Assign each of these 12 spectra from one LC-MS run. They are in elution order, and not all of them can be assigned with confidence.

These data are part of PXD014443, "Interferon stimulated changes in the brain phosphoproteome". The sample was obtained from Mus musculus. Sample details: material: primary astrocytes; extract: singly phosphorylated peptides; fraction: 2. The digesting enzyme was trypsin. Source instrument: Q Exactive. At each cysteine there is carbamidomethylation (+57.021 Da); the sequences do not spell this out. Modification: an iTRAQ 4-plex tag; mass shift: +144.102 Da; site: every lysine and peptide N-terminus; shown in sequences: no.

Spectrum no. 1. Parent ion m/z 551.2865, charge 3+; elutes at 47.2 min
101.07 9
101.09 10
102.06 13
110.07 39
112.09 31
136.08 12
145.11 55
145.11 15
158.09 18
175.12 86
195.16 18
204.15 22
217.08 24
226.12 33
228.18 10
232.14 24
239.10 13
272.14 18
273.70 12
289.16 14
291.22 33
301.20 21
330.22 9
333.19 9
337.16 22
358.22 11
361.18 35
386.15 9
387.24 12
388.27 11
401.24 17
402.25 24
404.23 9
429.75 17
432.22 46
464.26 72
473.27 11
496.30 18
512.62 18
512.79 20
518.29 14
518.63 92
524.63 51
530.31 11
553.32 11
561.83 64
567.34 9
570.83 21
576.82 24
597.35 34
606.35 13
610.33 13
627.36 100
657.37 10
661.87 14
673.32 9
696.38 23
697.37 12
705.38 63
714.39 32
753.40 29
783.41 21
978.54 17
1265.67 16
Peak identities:
175.12,y(1) +R
289.16,y(2) +N
402.25,y(3) +I
530.31,y(4) +Q
627.36,y(5) +P
232.14,b(1) +S
361.18,b(2) +E
432.22,b(3) +A
401.24,b(5)++ +PK
429.75,b(6)++ +G
158.09,y(1)-NH3
272.14,y(2)-NH3
610.33,y(5)-NH3
696.38,y(6)-H3PO4
753.40,y(7)-H3PO4
561.83,y(9)-H3PO4++
597.35,y(10)-H3PO4++
661.87,y(11)-H3PO4++
464.26,b(7)-H3PO4++
512.79,b(8)-H3PO4++
576.82,b(9)-H3PO4++
204.15,a(1)
333.19,a(2)
404.23,a(3)
518.63,p-H3PO4+++
226.12,int(PQ)
101.07,imm(Q)
102.06,imm(E)
112.09,imm(R-NH3)
145.11,tag ion
Candidate sequences:
1. SEAPKGS[+79.9663]PQINR (confidence 0.99)
Elemental formula: C61[13C]6H115N20[15N]2O24P
Error: +2.6 ppm
Bonds covered: 10 of 11
Species: Mus musculus

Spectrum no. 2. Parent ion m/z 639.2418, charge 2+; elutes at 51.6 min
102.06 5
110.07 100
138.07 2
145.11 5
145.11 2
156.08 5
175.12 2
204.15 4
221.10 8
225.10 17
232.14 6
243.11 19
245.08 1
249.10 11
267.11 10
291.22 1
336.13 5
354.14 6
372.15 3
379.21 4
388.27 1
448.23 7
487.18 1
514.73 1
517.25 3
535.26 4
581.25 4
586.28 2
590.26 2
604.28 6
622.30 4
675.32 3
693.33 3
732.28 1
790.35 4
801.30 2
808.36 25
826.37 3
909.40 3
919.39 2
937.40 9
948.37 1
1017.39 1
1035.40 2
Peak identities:
243.11,y(2) +HS
372.15,y(3) +E
487.18,y(4) +D
732.28,y(7) +SSA
232.14,b(1) +S
379.21,b(2) +F
225.10,y(2)-H2O
354.14,y(3)-H2O
801.30,y(8)-H3PO4
948.37,y(9)-H3PO4
448.23,b(3)-H3PO4
535.26,b(4)-H3PO4
622.30,b(5)-H3PO4
693.33,b(6)-H3PO4
808.36,b(7)-H3PO4
937.40,b(8)-H3PO4
1017.39,b(8)-H2O
204.15,a(1)
590.26,p-H3PO4++
245.08,int(DE)
249.10,int(EH-H2O)
267.11,int(EH)
102.06,imm(E)
110.07,imm(H)
145.11,tag ion
Candidate sequences:
1. SFS[+79.9663]SSADEHS (confidence 0.95)
Elemental formula: C46[13C]3H73N13[15N]O24P
Error: -3.2 ppm
Bonds covered: 6 of 9
Species: Mus musculus

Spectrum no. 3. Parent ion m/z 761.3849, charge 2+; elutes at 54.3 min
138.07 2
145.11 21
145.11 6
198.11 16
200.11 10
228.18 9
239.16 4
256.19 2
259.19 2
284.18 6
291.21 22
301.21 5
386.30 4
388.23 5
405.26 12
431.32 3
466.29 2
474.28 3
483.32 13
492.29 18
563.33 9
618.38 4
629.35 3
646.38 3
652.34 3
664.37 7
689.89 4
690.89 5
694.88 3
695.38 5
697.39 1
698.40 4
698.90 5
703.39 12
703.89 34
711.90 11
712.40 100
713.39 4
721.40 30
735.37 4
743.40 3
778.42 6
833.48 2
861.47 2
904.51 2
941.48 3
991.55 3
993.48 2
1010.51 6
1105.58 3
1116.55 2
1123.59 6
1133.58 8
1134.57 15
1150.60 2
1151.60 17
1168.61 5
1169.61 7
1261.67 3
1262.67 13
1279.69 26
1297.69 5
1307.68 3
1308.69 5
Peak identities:
291.21,y(1) +K
405.26,y(2) +N
492.29,y(3) +S
563.33,y(4) +A
664.37,y(5) +T
778.42,y(6) +N
941.48,y(7) +Y
301.21,b(1) +R
388.23,y(2)-NH3
474.28,y(3)-H2O
1010.51,y(8)-H3PO4
1123.59,y(9)-H3PO4
483.32,b(3)-H3PO4
646.38,b(4)-H3PO4
861.47,b(6)-H3PO4
1133.58,b(9)-H3PO4
386.30,a(2)
712.40,p-H3PO4++
145.11,tag ion
Candidate sequences:
1. RLS[+79.9663]YNTASNK (confidence 0.99)
Elemental formula: C56[13C]6H105N18[15N]2O22P
Error: -2.6 ppm
Bonds covered: 8 of 9
Species: Mus musculus

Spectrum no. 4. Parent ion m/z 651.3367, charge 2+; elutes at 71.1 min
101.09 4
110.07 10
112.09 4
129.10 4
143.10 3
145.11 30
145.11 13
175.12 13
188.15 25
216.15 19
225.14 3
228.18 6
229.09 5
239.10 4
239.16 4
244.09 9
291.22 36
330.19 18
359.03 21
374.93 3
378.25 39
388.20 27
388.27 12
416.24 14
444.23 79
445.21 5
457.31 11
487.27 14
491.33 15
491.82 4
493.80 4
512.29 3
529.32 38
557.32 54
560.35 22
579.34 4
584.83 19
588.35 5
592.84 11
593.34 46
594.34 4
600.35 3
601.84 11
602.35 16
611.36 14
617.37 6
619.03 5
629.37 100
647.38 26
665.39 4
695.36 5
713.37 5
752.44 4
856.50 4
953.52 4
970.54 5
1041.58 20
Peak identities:
291.22,y(1) +K
378.25,y(2) +S
491.33,y(3) +L
216.15,b(1) +A
330.19,b(2) +N
444.23,b(3) +N
557.32,b(4) +L
560.35,y(4)-H3PO4
647.38,y(5)-H3PO4
713.37,b(6)-H3PO4
188.15,a(1)
416.24,a(3)
529.32,a(4)
602.35,p-H3PO4++
229.09,int(NN)
145.11,tag ion
Candidate sequences:
1. ANNLSS[+79.9663]LSK (confidence 0.95)
2. ANNLS[+79.9663]SLSK (confidence 0.05)
Elemental formula: C46[13C]6H93N14[15N]2O20P
Error: -3.3 ppm
Bonds covered: 7 of 8
Species: Mus musculus

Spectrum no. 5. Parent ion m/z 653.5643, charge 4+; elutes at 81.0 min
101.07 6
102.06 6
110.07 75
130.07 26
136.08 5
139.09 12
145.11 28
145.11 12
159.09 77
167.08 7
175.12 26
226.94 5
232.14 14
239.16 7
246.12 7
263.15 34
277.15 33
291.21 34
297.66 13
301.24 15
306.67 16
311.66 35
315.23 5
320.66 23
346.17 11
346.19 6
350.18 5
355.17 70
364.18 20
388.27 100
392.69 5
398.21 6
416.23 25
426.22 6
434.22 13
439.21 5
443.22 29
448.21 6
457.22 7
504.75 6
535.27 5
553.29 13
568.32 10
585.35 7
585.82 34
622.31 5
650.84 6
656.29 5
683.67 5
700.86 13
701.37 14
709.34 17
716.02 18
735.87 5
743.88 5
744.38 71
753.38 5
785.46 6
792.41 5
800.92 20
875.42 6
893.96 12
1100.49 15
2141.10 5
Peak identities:
291.21,y(1) +K
388.27,y(2) +P
232.14,b(1) +S
416.23,b(3) +PS
553.29,b(4) +H
277.15,b(4)++
320.66,b(5)++ +S
364.18,b(6)++ +S
457.22,b(7)++ +W
585.35,y(4)-H3PO4
785.46,y(6)-H3PO4
585.82,y(10)-H3PO4++
700.86,y(12)-H3PO4++
744.38,y(13)-H3PO4++
800.92,y(14)-H3PO4++
893.96,y(15)-H3PO4++
398.21,b(3)-H2O
535.27,b(4)-H2O
622.31,b(5)-H2O
311.66,b(5)-H2O++
709.34,b(6)-H2O
355.17,b(6)-H2O++
448.21,b(7)-H2O++
504.75,b(8)-H2O++
101.07,imm(Q)
102.06,imm(E)
110.07,imm(H)
159.09,imm(W)
145.11,tag ion
701.37,y(12)-H3PO4++ 13C
Candidate sequences:
1. SPSHSSWLSTEGGRDSIQS[+79.9663]PK (confidence 0.95)
Elemental formula: C102[13C]6H172N31[15N]2O40P
Error: -1.5 ppm
Bonds covered: 8 of 20
Species: Mus musculus

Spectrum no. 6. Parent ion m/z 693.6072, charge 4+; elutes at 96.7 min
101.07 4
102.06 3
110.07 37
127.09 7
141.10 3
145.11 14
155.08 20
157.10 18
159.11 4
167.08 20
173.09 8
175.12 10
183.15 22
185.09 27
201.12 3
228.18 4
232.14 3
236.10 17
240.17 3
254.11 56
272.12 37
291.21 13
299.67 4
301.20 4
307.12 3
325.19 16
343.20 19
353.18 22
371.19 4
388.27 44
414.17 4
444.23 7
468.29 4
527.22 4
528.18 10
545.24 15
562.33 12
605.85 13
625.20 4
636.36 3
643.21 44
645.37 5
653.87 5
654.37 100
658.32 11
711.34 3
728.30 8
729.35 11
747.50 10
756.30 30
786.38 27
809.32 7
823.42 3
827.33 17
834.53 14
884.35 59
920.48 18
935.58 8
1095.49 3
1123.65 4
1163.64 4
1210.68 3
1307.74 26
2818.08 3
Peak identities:
291.21,y(1) +K
388.27,y(2) +P
747.50,y(4) +SK
834.53,y(5) +S
935.58,y(6) +T
468.29,y(6)++
1123.65,y(8) +ST
562.33,y(8)++
1210.68,y(9) +S
605.85,y(9)++
1307.74,y(10) +P
654.37,y(10)++
232.14,b(1) +S
528.18,b(3) +S[+79.9663]E
643.21,b(4) +D
756.30,b(5) +L
827.33,b(6) +A
884.35,b(7) +G
645.37,y(10)-H2O++
545.24,b(4)-H3PO4
625.20,b(4)-H2O
658.32,b(5)-H3PO4
729.35,b(6)-H3PO4
809.32,b(6)-H2O
786.38,b(7)-H3PO4
728.30,a(5)
127.09,int(GP-CO)
155.08,int(GP)
157.10,int(PS-CO)
167.08,int(PS-H2O)
185.09,int(PS)
254.11,int(PSS-H2O)
272.12,int(PSS)
371.19,int(PSSV)
102.06,imm(E)
145.11,tag ion
Candidate sequences:
1. SS[+79.9663]EDLAGPLPSSVPSSTTSSKPK (confidence 0.95)
Elemental formula: C107[13C]9H196N28[15N]3O44P
Error: -0.2 ppm
Bonds covered: 14 of 22
Species: Mus musculus

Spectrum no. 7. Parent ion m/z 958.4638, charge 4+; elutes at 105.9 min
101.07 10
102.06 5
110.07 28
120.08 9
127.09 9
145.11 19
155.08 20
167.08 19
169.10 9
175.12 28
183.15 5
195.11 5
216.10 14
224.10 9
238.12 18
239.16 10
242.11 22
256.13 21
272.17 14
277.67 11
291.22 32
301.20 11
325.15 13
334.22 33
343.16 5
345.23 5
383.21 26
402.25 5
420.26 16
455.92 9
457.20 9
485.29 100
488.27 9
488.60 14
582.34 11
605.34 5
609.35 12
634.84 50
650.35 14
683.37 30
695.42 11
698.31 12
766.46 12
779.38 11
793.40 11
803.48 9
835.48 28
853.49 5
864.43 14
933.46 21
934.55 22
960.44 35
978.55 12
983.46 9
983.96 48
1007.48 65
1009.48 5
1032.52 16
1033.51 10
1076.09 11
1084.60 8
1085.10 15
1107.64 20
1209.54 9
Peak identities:
291.22,y(1) +K
420.26,y(2) +E
650.35,y(4) +TE
779.38,y(5) +E
1007.48,y(7) +PM
1209.54,y(9) +SD
983.96,y(15)++
1033.51,y(16)++ +V
345.23,b(2) +TV
402.25,b(3) +G
793.40,b(6) +T[+79.9663]PI
864.43,b(7) +A
485.29,b(4)-H3PO4
582.34,b(5)-H3PO4
695.42,b(6)-H3PO4
766.46,b(7)-H3PO4
853.49,b(8)-H3PO4
933.46,b(8)-H2O
1032.52,b(9)-H2O
224.10,int(PGS-H2O)
242.11,int(PGS)
343.16,int(PGST)
457.20,int(PGSTN)
102.06,imm(E)
145.11,tag ion
Candidate sequences:
1. TVGT[+79.9663]PIASVPGSTNTGTVPGSEKDSDPMETEEK (confidence 0.90)
Elemental formula: C149[13C]9H261N39[15N]3O63PS
Error: +2.1 ppm
Bonds covered: 12 of 32
Species: Mus musculus

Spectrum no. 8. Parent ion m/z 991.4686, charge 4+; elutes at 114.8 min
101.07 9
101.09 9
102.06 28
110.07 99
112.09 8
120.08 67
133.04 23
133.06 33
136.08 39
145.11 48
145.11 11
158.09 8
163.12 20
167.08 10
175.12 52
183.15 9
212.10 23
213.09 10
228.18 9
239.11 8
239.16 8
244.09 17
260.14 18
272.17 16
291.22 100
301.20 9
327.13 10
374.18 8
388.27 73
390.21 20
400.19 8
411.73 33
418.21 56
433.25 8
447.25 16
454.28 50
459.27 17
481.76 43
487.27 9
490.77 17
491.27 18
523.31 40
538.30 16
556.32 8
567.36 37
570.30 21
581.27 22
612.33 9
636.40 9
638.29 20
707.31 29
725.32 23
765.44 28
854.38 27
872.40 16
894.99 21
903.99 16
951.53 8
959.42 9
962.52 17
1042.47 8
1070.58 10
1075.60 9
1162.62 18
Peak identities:
291.22,y(1) +K
454.28,y(2) +Y
567.36,y(3) +L
260.14,b(1) +D
418.21,b(3) +SA
581.27,b(4) +Y
638.29,b(5) +G
725.32,b(6) +S
872.40,b(7) +F
959.42,b(8) +S
903.99,y(14)-H3PO4++
400.19,b(3)-H2O
707.31,b(6)-H2O
854.38,b(7)-H2O
1042.47,b(9)-H2O
390.21,a(3)
213.09,int(PD)
239.11,int(HT)
244.09,int(EN)
459.27,int(KAD)
556.32,int(PKAD)
102.06,imm(E)
110.07,imm(H)
120.08,imm(F)
133.04,imm(C(cam))
136.08,imm(Y)
145.11,tag ion
Candidate sequences:
1. DSAYGSFSTCSSTPDHTLPKADASS[+79.9663]TENILYK (confidence 0.20)
2. DSAYGSFSTCSSTPDHTLPKADAS[+79.9663]STENILYK (confidence 0.20)
3. DSAYGSFSTCSSTPDHTLPKADASST[+79.9663]ENILYK (confidence 0.15)
4. DSAYGSFSTCSST[+79.9663]PDHTLPKADASSTENILYK (confidence 0.10)

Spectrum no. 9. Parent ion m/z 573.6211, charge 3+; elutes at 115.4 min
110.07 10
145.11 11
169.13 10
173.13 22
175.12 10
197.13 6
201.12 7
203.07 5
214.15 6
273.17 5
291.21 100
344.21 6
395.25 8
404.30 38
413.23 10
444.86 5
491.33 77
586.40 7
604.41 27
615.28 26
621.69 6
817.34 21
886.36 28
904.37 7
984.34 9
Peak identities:
291.21,y(1) +K
404.30,y(2) +L
491.33,y(3) +S
604.41,y(4) +L
273.17,b(1) +Q
344.21,b(2) +A
586.40,y(4)-H2O
413.23,b(3)-H3PO4
615.28,b(5)-H3PO4
817.34,b(7)-H3PO4
904.37,b(8)-H3PO4
984.34,b(8)-H2O
173.13,int(SI-CO)
201.12,int(SI)
203.07,int(SD)
145.11,tag ion
Candidate sequences:
1. QAS[+79.9663]SDSDSILSLK (confidence 0.80)
2. QASS[+79.9663]DSDSILSLK (confidence 0.15)
Species: Mus musculus

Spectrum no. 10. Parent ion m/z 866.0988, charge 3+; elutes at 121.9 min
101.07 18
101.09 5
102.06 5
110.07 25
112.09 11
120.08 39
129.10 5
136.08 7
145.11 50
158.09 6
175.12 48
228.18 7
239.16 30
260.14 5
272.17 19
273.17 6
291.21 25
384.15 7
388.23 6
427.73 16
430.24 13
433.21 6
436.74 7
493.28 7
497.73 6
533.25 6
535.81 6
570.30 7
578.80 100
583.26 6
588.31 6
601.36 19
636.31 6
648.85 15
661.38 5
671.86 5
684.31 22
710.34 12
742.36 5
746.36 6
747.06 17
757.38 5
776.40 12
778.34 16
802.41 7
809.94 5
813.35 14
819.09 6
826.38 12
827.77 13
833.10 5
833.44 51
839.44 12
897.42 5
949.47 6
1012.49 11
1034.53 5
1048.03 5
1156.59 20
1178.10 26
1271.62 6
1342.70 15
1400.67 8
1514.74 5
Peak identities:
175.12,y(1) +R
583.26,y(4) +CFT
684.31,y(5) +T
813.35,y(6) +E
1156.59,y(8) +AK
578.80,y(8)++
1271.62,y(9) +D
636.31,y(9)++
1400.67,y(10) +E
757.38,y(11)++ +L
949.47,y(15)++
260.14,b(1) +D
158.09,y(1)-NH3
601.36,b(3)-H3PO4
433.21,b(5)-H2O++
436.74,b(6)-H3PO4++
493.28,b(7)-H3PO4++
1342.70,b(10)-H3PO4
671.86,b(10)-H3PO4++
833.44,p-H3PO4+++
588.31,int(EDAK)
102.06,imm(E)
112.09,imm(R-NH3)
120.08,imm(F)
145.11,tag ion
Candidate sequences:
1. DKS[+79.9663]PSSLLEDAKETCFTR (confidence 0.95)
Elemental formula: C99[13C]9H179N27[15N]3O39PS
Error: +5.0 ppm
Bonds covered: 10 of 17
Species: Mus musculus

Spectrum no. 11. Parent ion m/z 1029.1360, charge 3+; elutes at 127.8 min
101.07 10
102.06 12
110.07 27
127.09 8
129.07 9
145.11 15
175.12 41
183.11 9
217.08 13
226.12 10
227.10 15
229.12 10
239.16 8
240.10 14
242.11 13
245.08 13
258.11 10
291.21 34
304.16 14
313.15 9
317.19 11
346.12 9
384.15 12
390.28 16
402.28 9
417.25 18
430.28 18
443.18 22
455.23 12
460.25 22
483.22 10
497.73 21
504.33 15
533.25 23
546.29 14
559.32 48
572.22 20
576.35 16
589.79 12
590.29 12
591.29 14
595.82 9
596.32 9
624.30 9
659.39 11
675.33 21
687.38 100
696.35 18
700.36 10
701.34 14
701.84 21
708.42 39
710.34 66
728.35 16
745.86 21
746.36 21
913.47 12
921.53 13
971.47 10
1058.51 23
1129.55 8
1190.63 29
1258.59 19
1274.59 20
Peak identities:
175.12,y(1) +R
304.16,y(2) +E
417.25,y(3) +L
546.29,y(4) +E
675.33,y(5) +E
317.19,b(2) +AT
430.28,b(3) +L
559.32,b(4) +E
687.38,b(5) +Q
913.47,b(7) +PE
1129.55,b(9) +TD
1258.59,b(10) +E
971.47,y(8)-H3PO4
1058.51,y(9)-H3PO4
1274.59,y(11)-H3PO4
402.28,a(3)
659.39,a(5)
346.12,int(ETD)
443.18,int(PETD)
572.22,int(PETDE)
101.07,imm(Q)
102.06,imm(E)
145.11,tag ion
Candidate sequences:
1. ATLEQPETDEVEQVSESNS[+79.9663]IEELER (confidence 0.90)
2. ATLEQPETDEVEQVSES[+79.9663]NSIEELER (confidence 0.10)
Elemental formula: C121[13C]3H202N32[15N]O56P
Error: +2.6 ppm
Bonds covered: 12 of 24
Species: Mus musculus

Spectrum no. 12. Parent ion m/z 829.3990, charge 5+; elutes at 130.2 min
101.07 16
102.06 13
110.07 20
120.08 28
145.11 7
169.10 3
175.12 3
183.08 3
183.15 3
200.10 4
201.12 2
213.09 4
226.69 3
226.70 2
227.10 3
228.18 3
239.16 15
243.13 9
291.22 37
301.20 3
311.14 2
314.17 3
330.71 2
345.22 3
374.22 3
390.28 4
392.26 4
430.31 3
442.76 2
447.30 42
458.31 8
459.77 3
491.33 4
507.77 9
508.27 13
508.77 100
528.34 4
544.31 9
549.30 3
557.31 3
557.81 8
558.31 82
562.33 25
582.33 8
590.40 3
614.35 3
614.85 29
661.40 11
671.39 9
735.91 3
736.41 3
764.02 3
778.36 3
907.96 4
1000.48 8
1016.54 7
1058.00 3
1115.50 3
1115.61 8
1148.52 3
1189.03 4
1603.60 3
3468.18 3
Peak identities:
291.22,y(1) +K
390.28,y(2) +V
447.30,y(3) +G
562.33,y(4) +D
661.40,y(5) +V
459.77,y(8)++ +SGL
907.96,y(16)++
330.71,b(3)++ +KGW
374.22,b(4)++ +S
1016.54,b(7) +GPD
508.77,b(7)++
1115.61,b(8) +V
558.31,b(8)++
614.85,b(9)++ +I
671.39,b(10)++ +I
735.91,b(11)++ +E
549.30,b(8)-H2O++
200.10,int(AQ)
213.09,int(PD)
243.13,int(IE)
314.17,int(IEA)
101.07,imm(Q)
102.06,imm(E)
110.07,imm(H)
120.08,imm(F)
145.11,tag ion
736.41,b(11)++ 13C
Candidate sequences:
1. KGWSGPDVIIEAQFDDS[+79.9663]DSEDRHGNTSGLVDGVK (confidence 0.85)
Elemental formula: C166[13C]9H273N47[15N]3O64P
Error: -0.2 ppm
Bonds covered: 14 of 33
Species: Mus musculus